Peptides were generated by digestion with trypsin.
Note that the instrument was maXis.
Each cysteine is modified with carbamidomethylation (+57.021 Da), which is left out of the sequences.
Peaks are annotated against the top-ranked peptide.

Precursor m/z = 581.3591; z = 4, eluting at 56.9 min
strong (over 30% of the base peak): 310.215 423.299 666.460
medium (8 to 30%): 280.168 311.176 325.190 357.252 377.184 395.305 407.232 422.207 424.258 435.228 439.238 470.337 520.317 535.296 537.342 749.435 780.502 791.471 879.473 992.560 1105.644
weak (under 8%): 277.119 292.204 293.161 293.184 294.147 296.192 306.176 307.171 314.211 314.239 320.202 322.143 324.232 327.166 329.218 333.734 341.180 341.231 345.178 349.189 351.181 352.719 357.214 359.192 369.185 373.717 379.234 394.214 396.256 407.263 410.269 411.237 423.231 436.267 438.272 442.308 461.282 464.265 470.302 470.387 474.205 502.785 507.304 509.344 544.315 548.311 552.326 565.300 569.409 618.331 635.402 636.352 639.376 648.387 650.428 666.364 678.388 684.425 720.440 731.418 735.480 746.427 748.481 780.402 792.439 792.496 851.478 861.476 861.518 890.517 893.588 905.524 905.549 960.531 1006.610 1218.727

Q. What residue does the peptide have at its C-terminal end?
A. Lysine [K].

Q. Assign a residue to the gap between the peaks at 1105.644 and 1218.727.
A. They sit 113.083 apart, and that matches leucine or isoleucine (L/I) (residue mass 113.084).

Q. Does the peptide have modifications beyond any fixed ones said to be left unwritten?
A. None.

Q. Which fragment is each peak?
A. 357.252 -> y3 +LPK; 470.337 -> y4 +L; 569.409 -> y5 +V; 666.460 -> y6 +P; 333.734 -> y6 2+; 780.502 -> y7 +N; 893.588 -> y8 +I; 314.211 -> b3 +LLS; 470.302 -> b5 +GV; 1105.644 -> b12; 1218.727 -> b13 +I; 544.315 -> b12-H2O 2+; 442.308 -> a5; 310.215 -> VIP internal; 311.176 -> NPV internal; 324.232 -> LLP internal; 325.190 -> IPN internal; 345.178 -> SGVT internal; 351.181 -> HGGV internal; 357.214 -> LSGV internal; 423.299 -> PVLL internal; 424.258 -> VIPN internal; 438.272 -> IPNI internal

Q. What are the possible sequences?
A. LLSGVTIAHGGVIPNINPVLLPK
Est. probability: 0.99

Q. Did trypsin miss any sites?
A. Missed sites: 0.

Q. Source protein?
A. Histone H2A (LOC123448093, A0A8I6WGR4), residues 103 to 125.

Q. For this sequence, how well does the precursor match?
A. Theoretical m/z 581.3531; mass error +10.2 ppm.

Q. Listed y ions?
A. y3, y4, y5, y6, y7 and y8.